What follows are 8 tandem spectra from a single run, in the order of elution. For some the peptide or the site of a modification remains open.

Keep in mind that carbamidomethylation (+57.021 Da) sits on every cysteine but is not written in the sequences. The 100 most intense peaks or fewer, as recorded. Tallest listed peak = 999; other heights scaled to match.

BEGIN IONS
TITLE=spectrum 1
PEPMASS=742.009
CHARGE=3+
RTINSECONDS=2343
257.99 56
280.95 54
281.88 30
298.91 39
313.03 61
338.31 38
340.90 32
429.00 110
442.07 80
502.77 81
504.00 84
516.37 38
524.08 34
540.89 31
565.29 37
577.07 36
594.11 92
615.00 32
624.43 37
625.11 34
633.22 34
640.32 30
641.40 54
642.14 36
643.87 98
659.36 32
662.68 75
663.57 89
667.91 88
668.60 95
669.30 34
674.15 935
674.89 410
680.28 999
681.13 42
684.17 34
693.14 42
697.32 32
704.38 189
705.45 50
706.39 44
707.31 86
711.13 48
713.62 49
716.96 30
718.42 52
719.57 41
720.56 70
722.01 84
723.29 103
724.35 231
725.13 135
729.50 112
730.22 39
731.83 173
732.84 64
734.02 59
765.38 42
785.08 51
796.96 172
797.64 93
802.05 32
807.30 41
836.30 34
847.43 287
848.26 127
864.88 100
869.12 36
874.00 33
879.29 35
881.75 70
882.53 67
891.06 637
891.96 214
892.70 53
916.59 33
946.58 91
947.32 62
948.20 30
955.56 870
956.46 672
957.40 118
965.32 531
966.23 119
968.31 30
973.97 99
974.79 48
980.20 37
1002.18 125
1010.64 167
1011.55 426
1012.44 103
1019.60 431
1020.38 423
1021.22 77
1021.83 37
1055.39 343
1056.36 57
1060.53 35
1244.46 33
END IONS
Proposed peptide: LAQESTMDTENDKQQLN(deam)EK at M+1 (0.55); or LAQESTMDTENDKQ(deam)QLNEK at M+1 (0.10); or LAQESTMDTENDKQ(deam)QLN(deam)EK (0.10); or LAQESTMDTEN(deam)DKQQLN(deam)EK (0.05); or none of these (0.20)
Assignments under the best match:
b4: 442.07
b12^2+: 668.60
y11^2+: 674.15
y17^3+: 680.28
y12^2+: 731.83
y13^2+: 797.64
y15^2+: 891.06
y17^2+: 1019.60
y18^2+: 1055.39

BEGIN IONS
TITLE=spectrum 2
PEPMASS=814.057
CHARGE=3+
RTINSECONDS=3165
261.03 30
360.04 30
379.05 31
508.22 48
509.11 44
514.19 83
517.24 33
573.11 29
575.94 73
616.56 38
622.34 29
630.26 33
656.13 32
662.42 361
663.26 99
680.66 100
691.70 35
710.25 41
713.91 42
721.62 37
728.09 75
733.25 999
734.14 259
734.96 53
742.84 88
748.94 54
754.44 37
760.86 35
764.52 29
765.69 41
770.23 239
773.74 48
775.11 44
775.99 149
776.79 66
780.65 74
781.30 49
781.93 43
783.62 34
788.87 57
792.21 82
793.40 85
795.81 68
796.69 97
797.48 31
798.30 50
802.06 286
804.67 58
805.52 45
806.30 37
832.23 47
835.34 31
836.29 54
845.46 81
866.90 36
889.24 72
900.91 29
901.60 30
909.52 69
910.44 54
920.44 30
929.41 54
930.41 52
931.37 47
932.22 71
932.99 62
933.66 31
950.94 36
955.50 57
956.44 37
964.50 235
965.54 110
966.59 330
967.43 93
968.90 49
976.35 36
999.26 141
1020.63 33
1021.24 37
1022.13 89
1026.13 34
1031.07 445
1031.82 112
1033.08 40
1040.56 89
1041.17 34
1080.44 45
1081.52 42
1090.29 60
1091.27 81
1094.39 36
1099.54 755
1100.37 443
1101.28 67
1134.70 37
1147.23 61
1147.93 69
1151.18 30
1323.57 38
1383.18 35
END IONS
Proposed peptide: IQHELEEAEERADIAESQ(deam)VNK at M+1 (0.75); or IQ(deam)HELEEAEERADIAESQ(deam)VNK (0.05); or LQ(deam)HELEEAEERADIAESQ(deam)VNK (0.05); or none of these (0.15)
Assignments under the best match:
y2: 261.03
b4: 508.22
y12^2+: 680.66
y19^3+ or b6-NH3: 733.25
y20-H2O^3+: 770.23
b13^2+: 775.99
y15^2+: 845.46
y17^2+: 966.59
y18-H2O^2+: 1022.13
y18^2+: 1031.07
b18-H2O^2+ or b18-NH3^2+: 1031.82
b18^2+: 1040.56
y19^2+: 1099.54

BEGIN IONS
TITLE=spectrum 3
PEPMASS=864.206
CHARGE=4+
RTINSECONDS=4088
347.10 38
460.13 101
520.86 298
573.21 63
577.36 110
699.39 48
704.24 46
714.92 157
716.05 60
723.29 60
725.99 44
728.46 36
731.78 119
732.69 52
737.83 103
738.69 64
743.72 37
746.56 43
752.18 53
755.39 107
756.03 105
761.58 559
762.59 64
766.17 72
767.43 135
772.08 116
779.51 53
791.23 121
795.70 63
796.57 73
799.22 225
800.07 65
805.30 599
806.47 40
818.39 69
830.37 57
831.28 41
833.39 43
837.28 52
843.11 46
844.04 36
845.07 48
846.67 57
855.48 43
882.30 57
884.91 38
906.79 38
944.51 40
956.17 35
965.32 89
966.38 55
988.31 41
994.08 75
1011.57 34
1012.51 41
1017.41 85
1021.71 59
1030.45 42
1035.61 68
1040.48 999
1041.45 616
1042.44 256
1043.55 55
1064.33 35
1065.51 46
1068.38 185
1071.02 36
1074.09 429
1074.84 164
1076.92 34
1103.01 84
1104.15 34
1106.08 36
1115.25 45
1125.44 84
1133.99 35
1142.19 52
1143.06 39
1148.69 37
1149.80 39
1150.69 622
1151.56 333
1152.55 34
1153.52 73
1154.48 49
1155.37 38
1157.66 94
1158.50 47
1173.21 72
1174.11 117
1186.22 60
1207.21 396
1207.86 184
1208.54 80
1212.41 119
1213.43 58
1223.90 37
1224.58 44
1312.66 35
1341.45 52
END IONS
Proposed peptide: VLKEVESVTPEHCIFASNTSALPINQIAAVSK at M+1 (0.80); or none of these (0.20)
Assignments:
y10^2+: 520.86
y11^2+: 577.36
b19^3+: 714.92
b7-H2O or b21^3+: 767.43
y22^3+: 791.23
b22^3+: 805.30
y8: 830.37
y17^2+: 843.11
b28^3+: 1017.41
y10: 1040.48
y10 M+1: 1041.45
b30^3+: 1074.09
b31^3+: 1103.01
b21^2+: 1150.69
y22^2+: 1186.22
b22^2+: 1207.21

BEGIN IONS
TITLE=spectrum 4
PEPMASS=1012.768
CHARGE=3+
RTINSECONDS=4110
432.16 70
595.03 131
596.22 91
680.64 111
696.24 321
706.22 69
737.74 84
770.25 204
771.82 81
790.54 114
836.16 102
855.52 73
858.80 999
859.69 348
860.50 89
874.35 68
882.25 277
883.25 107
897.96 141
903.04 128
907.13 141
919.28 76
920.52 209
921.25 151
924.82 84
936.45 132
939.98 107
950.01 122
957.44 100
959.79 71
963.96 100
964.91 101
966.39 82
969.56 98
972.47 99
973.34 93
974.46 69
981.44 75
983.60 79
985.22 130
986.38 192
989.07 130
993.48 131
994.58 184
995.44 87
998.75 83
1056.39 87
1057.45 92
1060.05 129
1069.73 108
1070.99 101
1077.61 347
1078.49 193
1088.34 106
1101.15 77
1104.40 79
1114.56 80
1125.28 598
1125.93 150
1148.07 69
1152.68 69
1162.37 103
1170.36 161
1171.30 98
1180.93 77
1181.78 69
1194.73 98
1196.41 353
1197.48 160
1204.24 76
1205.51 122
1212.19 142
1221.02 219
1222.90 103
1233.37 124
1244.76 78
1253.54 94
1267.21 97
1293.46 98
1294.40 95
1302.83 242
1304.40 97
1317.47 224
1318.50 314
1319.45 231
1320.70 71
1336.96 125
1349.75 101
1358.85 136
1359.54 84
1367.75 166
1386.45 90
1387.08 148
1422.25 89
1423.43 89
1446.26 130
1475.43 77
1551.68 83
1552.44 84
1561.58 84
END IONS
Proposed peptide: LDWDDRTTNDLEDSYGQEWTYEQR at M+1 (0.90)
Formula: C130H183N35O50
Intensity explained: 21%
Assignments:
y3: 432.16
y4: 595.03
y5: 696.24
b12^2+: 737.74
y6: 882.25
y6 M+1: 883.25
b15^2+: 920.52
y15^2+: 959.79
b8-NH3: 986.38
b18^2+: 1077.61
b19^2+: 1170.36
y9: 1196.41
y9 M+1: 1197.48
b20^2+: 1221.02
y20^2+: 1253.54
y10: 1359.54
y12: 1561.58

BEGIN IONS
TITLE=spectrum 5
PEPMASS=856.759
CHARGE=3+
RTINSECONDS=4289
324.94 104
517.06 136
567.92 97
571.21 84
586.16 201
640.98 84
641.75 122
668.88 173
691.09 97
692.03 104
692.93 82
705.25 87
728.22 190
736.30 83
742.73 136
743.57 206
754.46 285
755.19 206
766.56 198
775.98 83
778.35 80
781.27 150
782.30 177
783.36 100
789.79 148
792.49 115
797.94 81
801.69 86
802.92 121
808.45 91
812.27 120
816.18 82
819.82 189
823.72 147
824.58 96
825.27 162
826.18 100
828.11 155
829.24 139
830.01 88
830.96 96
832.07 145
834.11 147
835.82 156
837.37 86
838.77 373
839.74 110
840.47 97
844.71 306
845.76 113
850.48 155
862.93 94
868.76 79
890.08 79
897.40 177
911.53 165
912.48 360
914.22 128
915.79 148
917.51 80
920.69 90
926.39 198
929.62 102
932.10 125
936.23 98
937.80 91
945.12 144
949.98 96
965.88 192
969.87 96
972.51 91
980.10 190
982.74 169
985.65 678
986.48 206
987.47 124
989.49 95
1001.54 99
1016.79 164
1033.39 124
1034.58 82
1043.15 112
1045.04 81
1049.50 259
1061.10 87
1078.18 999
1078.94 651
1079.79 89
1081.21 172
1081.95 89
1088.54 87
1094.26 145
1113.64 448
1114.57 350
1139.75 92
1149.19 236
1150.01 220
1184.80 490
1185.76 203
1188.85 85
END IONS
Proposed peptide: QAAAAGQFLSNVQFTHAFSSDLTR at M+1 (0.85); or Q(deam)AAAAGQFLSNVQFTHAFSSDLTR (0.05)
Formula: C113H171N33O36
Intensity explained: 24%
Assignments under the best match:
y13^2+: 755.19
y7: 825.27
y7 M+1: 826.18
b9-H2O: 840.47
y17^2+: 985.65
y9: 1033.39
y9 M+1: 1034.58
y18^2+: 1049.50
y19^2+: 1078.18
y20^2+: 1113.64
y21^2+: 1149.19
y22^2+: 1184.80

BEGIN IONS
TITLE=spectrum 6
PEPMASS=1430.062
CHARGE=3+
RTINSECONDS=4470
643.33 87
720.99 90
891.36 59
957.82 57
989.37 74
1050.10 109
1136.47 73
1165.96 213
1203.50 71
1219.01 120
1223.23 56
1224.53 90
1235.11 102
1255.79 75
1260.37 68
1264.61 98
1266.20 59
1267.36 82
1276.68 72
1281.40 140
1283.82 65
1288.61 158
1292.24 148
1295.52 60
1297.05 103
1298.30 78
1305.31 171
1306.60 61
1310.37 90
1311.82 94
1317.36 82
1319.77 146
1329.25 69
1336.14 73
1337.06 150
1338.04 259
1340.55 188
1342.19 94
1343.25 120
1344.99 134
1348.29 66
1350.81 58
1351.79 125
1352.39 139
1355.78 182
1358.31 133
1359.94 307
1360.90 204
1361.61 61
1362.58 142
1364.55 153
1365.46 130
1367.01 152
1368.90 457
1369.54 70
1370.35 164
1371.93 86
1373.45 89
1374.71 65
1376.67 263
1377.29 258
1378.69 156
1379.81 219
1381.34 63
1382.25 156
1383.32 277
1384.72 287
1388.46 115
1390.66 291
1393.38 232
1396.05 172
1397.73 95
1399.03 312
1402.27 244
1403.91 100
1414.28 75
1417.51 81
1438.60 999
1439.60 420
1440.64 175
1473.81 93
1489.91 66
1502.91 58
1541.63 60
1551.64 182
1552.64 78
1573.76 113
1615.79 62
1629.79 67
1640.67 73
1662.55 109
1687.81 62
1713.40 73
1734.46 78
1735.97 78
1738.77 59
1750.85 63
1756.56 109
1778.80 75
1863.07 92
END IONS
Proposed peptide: LQAIHLEGEKEIVIYQDDLEGDVQIPGPPTNVQASEVSR at M+1 (0.70); or none of these (0.30)
Assignments:
y9: 989.37
b24-H2O^2+: 1359.94
b12: 1361.61
b24^2+: 1368.90
b38^3+: 1371.93
y26^2+: 1414.28
y14: 1438.60
y14 M+1: 1439.60
b26^2+: 1473.81
y15: 1551.64
y15 M+1: 1552.64
b14: 1573.76
y31^2+: 1713.40
b32^2+: 1756.56
y17: 1778.80
y34^2+: 1863.07

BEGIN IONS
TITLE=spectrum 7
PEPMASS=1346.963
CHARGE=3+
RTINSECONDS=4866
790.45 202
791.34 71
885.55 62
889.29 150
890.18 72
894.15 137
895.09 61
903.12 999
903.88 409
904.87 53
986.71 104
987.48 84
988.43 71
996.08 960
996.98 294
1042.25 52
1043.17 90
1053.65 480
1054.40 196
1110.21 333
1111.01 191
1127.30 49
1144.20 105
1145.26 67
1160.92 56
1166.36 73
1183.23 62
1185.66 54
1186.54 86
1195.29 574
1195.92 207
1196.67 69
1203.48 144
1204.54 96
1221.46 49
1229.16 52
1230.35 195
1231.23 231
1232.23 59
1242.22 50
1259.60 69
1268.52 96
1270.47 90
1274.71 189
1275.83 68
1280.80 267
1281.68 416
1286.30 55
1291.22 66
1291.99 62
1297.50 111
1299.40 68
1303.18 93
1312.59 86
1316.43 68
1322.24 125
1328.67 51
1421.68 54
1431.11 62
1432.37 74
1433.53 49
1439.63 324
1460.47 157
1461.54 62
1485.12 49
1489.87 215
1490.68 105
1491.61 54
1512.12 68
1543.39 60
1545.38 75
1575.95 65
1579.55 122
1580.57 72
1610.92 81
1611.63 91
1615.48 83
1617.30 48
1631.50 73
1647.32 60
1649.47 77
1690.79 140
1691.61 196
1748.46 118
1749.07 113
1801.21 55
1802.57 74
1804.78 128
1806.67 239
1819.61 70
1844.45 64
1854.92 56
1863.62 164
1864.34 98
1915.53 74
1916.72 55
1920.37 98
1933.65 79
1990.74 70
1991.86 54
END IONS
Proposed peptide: QAIDDDCNQTGQMTAGLLDWPQGTFASQVTLEGDKVK at M+1 (0.30); or Q(deam)AIDDDCNQTGQMTAGLLDWPQGTFASQVTLEGDKVK (0.20); or QAIDDDCN(deam)QTGQMTAGLLDWPQGTFASQVTLEGDKVK (0.10); or QAIDDDCNQTGQ(deam)MTAGLLDWPQGTFASQVTLEGDKVK (0.10); or none of these (0.30)
Assignments under the best match:
y15^2+: 790.45
y8: 889.29
y8 M+1: 890.18
y17^2+: 903.12
y18^2+: 996.08
b9-H2O: 1042.25
b9-NH3: 1043.17
y19^2+: 1053.65
y20^2+: 1110.21
b10-NH3: 1144.20
b10-NH3 M+1: 1145.26
y22^2+: 1195.29
y11: 1203.48
y11 M+1: 1204.54
b22^2+ or y23^2+: 1230.35
y12: 1274.71
y12 M+1: 1275.83
y13: 1421.68
y27^2+: 1439.63
b13-NH3: 1460.47
y28^2+: 1489.87
y15: 1579.55
y15 M+1: 1580.57
y30^2+: 1610.92
b15-H2O: 1631.50
b15: 1649.47
y31^2+ or y16-NH3: 1690.79
y32^2+: 1748.46
b17-NH3: 1802.57
y17: 1804.78
b17: 1819.61
y34^2+: 1863.62
y35^2+: 1920.37
y18: 1990.74
y18 M+1: 1991.86

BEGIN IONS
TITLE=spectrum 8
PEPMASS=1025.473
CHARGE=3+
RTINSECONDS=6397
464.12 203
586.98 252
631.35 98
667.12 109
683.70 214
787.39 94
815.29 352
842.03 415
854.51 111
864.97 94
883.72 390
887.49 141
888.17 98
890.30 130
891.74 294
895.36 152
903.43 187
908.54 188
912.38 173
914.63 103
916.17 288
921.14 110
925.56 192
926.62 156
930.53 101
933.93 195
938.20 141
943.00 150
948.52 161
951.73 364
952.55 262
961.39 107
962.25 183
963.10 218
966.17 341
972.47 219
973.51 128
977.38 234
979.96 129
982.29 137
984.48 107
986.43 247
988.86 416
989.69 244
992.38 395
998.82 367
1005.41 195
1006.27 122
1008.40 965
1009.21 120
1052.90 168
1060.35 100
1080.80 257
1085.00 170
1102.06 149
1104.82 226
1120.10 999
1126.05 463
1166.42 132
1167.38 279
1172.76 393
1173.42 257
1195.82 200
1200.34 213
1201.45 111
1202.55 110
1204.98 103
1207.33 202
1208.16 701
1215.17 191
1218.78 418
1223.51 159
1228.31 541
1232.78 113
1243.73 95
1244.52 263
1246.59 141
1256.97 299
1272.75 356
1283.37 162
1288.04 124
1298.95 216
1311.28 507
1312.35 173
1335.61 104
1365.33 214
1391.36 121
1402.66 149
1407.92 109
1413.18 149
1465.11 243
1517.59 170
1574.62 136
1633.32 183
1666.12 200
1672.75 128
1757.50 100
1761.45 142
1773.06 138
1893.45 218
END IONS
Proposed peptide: MKEEEVEALLAGQEDSNGCIN(deam)YEAFVK (0.65); or MKEEEVEALLAGQEDSN(deam)GCINYEAFVK (0.25)
Too few site-determining ions to place the modification firmly.
Assignments under the best match:
y4: 464.12
b10^2+: 586.98
y15^2+: 888.17
y17^2+: 951.73
b18^2+: 966.17
y8: 984.48
y18^2+: 1008.40
b10: 1172.76
b22-H2O^2+: 1232.78
b11: 1243.73
y12: 1402.66
b26^2+: 1465.11
y13: 1517.59
b15: 1672.75

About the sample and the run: Peptides were produced with trypsin as the protease. The spectra were recorded with CID fragmentation. Low-resolution MS/MS; allow 0.5 m/z on fragment masses.